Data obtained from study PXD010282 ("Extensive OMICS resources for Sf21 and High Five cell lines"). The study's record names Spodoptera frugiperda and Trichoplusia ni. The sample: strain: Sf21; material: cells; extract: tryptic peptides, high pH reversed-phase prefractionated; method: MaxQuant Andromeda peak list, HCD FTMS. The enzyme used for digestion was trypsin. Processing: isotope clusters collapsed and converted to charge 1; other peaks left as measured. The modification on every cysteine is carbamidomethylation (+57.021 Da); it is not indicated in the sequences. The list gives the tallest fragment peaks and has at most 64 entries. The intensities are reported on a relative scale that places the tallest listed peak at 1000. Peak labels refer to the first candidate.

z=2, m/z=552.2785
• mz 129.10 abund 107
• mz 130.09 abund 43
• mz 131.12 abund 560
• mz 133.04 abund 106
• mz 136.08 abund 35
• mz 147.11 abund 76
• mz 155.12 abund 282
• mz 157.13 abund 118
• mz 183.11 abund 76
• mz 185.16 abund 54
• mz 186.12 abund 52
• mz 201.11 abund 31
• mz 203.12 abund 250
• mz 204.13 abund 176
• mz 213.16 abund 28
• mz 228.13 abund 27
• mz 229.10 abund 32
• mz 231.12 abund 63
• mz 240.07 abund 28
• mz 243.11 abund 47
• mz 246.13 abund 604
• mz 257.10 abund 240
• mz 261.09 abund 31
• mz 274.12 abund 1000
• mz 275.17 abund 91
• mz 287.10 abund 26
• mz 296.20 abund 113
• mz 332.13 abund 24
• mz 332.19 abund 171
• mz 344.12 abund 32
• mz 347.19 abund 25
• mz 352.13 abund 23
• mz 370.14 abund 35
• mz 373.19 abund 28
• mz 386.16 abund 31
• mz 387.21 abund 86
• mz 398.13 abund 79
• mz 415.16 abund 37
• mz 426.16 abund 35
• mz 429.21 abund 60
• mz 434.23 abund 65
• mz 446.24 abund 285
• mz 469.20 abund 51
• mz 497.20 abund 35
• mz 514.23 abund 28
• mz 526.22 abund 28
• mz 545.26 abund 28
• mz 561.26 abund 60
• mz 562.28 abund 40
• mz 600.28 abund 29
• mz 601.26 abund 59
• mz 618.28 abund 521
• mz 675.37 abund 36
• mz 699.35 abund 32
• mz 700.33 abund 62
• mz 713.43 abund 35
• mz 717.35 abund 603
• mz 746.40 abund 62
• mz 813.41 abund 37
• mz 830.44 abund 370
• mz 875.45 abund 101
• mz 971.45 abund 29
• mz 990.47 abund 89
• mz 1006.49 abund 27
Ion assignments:
m/z 147.11: y1
m/z 204.13: y2
m/z 275.17: y3
m/z 332.19: y4
m/z 446.24: y5
m/z 561.26: y6
m/z 618.28: y7
m/z 717.35: y8
m/z 830.44: y9
m/z 990.47: y10
m/z 274.12: b2
m/z 387.21: b3
m/z 129.10: y1-H2O
m/z 130.09: y1-NH3
m/z 186.12: y2-H2O
m/z 429.21: y5-NH3
m/z 600.28: y7-H2O
m/z 601.26: y7-NH3
m/z 699.35: y8-H2O
m/z 700.33: y8-NH3
m/z 813.41: y9-NH3
m/z 246.13: a2
m/z 185.16: int IV-CO
m/z 213.16: int IV
m/z 243.11: int NGA
m/z 287.10: int GDN
m/z 344.12: int GDNG
m/z 373.19: int CIV
m/z 133.04: immonium C(cam)
Possible peptides:
- ICIVGDNGAGK: near certain
Mods: only the fixed ones | Neutral mass: 1102.542 Da | Order not fixed by the main ion series: none